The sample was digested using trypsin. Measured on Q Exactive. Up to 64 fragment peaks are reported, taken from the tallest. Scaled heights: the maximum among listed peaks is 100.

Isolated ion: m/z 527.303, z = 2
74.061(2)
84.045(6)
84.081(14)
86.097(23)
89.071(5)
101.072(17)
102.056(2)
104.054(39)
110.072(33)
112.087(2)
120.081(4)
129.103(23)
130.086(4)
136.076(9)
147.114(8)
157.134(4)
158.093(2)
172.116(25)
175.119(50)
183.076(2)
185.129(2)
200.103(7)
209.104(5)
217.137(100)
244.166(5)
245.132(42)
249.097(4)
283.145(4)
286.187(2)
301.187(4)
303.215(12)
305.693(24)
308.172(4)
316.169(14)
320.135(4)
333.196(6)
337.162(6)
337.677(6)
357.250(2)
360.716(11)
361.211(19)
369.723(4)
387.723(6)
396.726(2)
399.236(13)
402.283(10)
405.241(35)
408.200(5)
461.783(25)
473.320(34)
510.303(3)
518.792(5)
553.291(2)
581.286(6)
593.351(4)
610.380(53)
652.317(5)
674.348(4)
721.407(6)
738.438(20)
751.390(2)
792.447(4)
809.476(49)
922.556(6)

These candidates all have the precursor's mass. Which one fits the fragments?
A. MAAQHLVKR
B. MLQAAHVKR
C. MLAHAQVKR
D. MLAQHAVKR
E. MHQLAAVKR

Option D, MLAQHAVKR.

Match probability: 99%
Labelled peaks: 84.045 = Imm-Q-NH3; 84.081 = Imm-K-NH3; 86.097 = Imm-L/I; 101.072 = Imm-Q; 104.054 = Imm-M; 110.072 = Imm-H; 112.087 = Imm-R-NH3; 157.134 = internal LA-CO; 158.093 = y1-NH3; 175.119 = y1; 185.129 = internal LA; 200.103 = internal AQ; 209.104 = internal HA; 217.137 = a2; 245.132 = b2; 286.187 = y2-NH3; 303.215 = y2; 305.693 = y5++; 308.172 = internal HAV; 316.169 = b3; 337.162 = internal AQH; 361.211 = y6-NH3++; 369.723 = y6++; 396.726 = y7-NH3++; 402.283 = y3; 405.241 = y7++; 408.200 = internal AQHA; 461.783 = y8++; 473.320 = y4; 518.792 = parent-NH3++; 553.291 = a5; 581.286 = b5; 593.351 = y5-NH3; 610.380 = y5; 721.407 = y6-NH3; 738.438 = y6; 751.390 = b7; 792.447 = y7-NH3; 809.476 = y7; 922.556 = y8